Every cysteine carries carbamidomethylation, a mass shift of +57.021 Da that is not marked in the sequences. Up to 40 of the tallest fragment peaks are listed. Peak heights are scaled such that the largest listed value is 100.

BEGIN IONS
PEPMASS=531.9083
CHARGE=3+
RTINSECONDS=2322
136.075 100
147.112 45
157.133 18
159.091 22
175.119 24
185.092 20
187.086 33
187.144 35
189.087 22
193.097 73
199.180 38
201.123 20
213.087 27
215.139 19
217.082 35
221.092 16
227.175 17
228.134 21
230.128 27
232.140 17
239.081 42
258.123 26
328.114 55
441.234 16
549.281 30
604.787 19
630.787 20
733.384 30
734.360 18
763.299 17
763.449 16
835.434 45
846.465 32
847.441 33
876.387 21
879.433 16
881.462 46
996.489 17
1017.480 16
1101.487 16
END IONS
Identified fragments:
136.08	imm(Y)
175.12	y1
1101.49	y8
Peptide call: YTDIDFDKEEYR (0.40); or another sequence or form (0.60)
Neutral mass: 1592.703 Da

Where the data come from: Conditions of this sample: organism: Meandrina meandrites; material: coral nubbin (tissue with skeleton). The proteins were cleaved with trypsin. Spectra from Orbitrap Fusion Lumos.